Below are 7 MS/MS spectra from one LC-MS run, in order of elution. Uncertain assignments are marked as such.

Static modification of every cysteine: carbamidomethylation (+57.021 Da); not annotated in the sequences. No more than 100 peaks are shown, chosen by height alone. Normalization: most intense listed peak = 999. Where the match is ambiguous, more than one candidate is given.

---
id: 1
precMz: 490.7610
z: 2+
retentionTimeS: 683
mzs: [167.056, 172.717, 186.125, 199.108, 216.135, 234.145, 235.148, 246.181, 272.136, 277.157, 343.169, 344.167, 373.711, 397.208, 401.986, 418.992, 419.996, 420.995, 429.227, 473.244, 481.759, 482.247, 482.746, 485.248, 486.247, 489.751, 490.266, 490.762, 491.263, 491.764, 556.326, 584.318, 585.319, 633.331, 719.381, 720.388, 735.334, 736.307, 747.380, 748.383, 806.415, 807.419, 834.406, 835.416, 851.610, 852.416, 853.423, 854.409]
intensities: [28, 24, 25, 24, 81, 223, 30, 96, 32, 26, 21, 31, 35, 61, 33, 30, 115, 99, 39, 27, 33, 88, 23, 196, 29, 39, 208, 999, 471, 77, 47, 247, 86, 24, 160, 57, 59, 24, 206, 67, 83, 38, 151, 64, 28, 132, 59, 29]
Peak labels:
y2-H2O	216.135
y2	234.145
y2 13C	235.148
y3	397.208
parent-H2O++	481.759
parent-NH3++	482.247
parent-NH3++ 13C	482.746
b5	485.248
b5 13C	486.247
parent++	490.762
parent++ 13C	491.263
parent++ 13C2	491.764
b6	584.318
b6 13C	585.319
a7	719.381
a7 13C	720.388
b7	747.380
b7 13C	748.383
y8-H2O	806.415
y8-H2O 13C	807.419
b8	834.406
b8 13C	835.416
Possible peptides:
- RAGAEVYSK, 75%

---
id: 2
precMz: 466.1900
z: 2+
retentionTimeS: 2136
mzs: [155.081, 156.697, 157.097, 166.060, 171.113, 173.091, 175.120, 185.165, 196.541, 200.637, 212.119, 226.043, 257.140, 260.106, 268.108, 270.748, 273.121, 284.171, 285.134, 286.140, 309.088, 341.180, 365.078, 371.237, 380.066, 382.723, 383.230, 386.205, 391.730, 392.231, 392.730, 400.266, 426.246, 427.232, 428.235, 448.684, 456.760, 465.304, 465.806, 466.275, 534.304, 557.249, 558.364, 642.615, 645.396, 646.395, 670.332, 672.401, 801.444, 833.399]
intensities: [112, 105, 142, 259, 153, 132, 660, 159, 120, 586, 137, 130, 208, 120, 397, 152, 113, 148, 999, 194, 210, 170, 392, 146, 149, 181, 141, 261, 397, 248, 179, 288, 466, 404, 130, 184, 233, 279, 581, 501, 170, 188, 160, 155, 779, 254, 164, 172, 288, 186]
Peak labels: -
Possible peptides: unidentified

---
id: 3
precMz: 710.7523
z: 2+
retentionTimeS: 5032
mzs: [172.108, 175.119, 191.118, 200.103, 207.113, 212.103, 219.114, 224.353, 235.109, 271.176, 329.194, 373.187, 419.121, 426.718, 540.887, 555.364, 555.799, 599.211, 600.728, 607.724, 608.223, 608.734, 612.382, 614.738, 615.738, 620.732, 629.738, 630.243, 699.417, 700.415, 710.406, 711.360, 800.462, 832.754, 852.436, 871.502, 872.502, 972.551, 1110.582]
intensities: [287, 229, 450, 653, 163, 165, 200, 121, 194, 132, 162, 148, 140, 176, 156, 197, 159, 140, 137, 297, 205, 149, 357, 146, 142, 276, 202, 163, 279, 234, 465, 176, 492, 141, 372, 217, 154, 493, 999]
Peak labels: -
Possible peptides: unassigned

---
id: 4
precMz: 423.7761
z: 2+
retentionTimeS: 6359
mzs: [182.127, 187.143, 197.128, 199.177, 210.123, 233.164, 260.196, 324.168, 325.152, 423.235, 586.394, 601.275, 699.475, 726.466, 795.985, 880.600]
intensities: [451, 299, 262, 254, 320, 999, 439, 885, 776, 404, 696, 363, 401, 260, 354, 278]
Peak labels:
a2	233.164
y2	260.196
y5	586.394
y6	699.475
Possible peptides:
- FLNLVLK, 80%

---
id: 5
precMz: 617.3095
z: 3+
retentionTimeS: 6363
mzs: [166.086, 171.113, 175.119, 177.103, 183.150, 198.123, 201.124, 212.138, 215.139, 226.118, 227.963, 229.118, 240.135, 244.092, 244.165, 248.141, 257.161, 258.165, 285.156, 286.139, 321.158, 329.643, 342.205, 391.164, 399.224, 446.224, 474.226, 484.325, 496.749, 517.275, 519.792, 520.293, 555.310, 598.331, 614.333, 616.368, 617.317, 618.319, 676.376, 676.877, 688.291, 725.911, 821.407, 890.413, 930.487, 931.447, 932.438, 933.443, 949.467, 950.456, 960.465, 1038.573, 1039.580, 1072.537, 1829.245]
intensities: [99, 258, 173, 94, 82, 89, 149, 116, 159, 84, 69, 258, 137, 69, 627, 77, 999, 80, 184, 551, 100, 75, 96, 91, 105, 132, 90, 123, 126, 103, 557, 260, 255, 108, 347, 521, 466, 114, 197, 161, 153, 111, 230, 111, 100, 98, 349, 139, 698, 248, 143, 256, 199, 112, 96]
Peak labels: -
Possible peptides: unidentified

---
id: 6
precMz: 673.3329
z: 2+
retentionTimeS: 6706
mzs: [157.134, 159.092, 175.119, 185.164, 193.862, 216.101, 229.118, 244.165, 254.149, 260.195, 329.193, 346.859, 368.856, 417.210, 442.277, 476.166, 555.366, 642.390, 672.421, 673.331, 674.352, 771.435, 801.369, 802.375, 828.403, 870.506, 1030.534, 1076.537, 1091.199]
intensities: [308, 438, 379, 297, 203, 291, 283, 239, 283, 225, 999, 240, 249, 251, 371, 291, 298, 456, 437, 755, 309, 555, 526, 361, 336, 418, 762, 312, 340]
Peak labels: -
Possible peptides: unidentified

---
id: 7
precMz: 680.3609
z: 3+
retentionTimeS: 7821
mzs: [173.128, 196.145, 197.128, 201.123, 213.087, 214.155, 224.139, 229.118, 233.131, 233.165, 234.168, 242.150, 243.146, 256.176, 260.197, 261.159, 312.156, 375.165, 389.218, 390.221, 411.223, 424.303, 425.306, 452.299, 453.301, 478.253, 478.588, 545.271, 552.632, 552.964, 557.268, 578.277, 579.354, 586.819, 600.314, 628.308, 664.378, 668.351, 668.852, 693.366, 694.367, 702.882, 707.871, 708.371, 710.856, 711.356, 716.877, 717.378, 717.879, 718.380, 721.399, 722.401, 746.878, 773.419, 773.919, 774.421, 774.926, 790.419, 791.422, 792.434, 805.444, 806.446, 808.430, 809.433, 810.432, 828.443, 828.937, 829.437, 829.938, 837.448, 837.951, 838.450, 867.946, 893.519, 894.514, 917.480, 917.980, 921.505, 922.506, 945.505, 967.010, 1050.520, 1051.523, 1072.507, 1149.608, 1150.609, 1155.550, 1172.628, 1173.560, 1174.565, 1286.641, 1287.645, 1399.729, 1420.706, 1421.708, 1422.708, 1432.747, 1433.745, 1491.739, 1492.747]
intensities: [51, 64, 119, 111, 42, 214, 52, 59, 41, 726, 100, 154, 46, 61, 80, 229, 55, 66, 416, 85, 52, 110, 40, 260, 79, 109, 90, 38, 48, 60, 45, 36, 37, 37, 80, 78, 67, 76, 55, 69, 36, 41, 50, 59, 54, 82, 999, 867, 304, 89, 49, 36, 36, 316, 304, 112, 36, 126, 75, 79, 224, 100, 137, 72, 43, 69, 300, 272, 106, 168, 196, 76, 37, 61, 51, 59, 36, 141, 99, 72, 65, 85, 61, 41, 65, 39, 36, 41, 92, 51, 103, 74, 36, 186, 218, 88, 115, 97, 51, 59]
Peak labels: -
Possible peptides: unknown

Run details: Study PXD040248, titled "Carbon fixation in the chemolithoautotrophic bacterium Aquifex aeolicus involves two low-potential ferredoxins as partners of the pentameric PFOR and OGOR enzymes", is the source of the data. Source species: Aquifex aeolicus. Experimental condition: strain: VF5; material: cells; medium: SME mineral medium with H2/CO2 and thiosulfate; time: late exponential phase; extract: soluble fraction. Digestion: trypsin. Setup: Q Exactive, HCD.